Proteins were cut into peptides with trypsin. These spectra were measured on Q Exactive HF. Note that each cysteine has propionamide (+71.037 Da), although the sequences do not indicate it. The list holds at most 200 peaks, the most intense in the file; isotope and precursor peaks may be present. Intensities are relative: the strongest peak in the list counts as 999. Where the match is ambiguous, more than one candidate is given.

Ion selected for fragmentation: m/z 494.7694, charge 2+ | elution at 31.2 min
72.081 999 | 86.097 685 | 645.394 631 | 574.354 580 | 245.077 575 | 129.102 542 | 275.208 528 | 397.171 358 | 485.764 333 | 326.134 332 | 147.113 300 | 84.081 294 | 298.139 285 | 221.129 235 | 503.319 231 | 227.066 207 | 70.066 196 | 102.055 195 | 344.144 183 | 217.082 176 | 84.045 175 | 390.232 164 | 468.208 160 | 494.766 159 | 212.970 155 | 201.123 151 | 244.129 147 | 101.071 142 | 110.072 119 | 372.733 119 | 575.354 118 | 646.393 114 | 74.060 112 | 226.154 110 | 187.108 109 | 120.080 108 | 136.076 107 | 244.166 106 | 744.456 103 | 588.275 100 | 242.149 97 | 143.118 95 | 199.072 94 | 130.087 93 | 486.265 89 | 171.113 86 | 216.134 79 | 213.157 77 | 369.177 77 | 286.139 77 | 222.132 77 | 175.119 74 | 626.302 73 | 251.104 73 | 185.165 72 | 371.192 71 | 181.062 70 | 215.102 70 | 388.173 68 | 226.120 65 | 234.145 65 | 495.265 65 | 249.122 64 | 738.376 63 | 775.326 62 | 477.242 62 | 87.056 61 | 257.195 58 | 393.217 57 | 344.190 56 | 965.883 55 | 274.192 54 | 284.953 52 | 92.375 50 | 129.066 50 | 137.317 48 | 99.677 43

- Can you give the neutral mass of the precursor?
  In daltons, 987.524, from (m/z − 1.00728) × 2.

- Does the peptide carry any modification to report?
  Nope.

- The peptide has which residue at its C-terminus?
  Lysine, written K.

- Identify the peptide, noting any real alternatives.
    EDVAALDKK (99%)

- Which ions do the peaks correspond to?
  147.11: y1
275.21: y2
390.23: y3
503.32: y4
574.35: y5
645.39: y6
744.46: y7
372.73: y7^2+
245.08: b2
344.14: b3
129.10: y1-H2O
130.09: y1-NH3
257.20: y2-H2O
227.07: b2-H2O
326.13: b3-H2O
397.17: b4-H2O
468.21: b5-H2O
102.06: a1
217.08: a2
485.76: precursor-H2O^2+
494.77: precursor^2+
143.12: int. VA-CO
171.11: int. VA
187.11: int. DV-CO
215.10: int. DV
216.13: int. DK-CO
242.15: int. VAA
244.13: int. DK
286.14: int. DVA
371.19: int. AALD
72.08: imm. V
84.05: imm. E-H2O
84.08: imm. K-NH3
86.10: imm. L/I
486.27: precursor-H2O^2+ 13C
495.27: precursor^2+ 13C
575.35: y5 13C
646.39: y6 13C

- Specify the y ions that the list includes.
  y1, y2, y3, y4, y5, y6 and y7.

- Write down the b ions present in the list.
  b2 and b3.

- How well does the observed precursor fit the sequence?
  The m/z calculates to 494.7691, so the error is +0.6 ppm.

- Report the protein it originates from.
  Glycogen phosphorylase, liver form (PYGL, Q0VCM4), residues 717 to 725.